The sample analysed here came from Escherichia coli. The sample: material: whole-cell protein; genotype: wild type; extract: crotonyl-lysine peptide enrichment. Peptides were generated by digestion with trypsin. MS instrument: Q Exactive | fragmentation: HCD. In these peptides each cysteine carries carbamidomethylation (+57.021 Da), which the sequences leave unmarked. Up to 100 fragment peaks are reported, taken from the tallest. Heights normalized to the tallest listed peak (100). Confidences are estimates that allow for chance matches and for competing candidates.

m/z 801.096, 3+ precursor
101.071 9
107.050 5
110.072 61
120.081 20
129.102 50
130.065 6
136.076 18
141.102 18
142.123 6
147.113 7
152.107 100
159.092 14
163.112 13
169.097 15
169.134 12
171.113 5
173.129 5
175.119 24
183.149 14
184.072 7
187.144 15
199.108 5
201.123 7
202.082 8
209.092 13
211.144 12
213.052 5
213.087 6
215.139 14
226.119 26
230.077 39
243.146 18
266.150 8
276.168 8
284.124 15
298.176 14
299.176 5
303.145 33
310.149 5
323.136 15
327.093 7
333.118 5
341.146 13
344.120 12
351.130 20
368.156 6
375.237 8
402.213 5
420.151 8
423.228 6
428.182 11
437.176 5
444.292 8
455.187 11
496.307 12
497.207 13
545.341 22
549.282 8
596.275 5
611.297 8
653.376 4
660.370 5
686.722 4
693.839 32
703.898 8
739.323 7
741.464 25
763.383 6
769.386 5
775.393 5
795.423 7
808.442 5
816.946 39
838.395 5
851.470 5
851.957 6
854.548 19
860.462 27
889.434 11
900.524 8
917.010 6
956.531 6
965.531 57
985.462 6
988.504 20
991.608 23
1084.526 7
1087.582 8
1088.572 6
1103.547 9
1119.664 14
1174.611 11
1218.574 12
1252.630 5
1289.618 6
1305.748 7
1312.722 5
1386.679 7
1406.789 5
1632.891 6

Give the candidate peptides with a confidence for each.
* NDNKPLSPETWQHLK[+68.0262]GLVTR, 99%

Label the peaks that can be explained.
  101.071 immonium Q
  110.072 immonium H
  159.092 immonium W
  175.119 y1
  202.082 a2
  213.052 b2-NH3
  230.077 b2
  276.168 y2
  298.176 internal-PLS
  327.093 b3-NH3
  344.120 b3
  375.237 y3
  455.187 b4-NH3
  496.307 y8^2
  545.341 y5
  653.376 y10^2
  686.722 y17^3
  703.898 y11^2
  741.464 y6
  769.386 b7
  795.423 precursor-NH3^3
  808.442 y13-NH3^2
  816.946 y13^2
  851.957 y14-NH3^2
  854.548 y7
  860.462 y14^2
  917.010 y15^2
  956.531 y16-H2O^2
  965.531 y16^2
  991.608 y8
  1119.664 y9
  1305.748 y10
  1406.789 y11
  1632.891 y13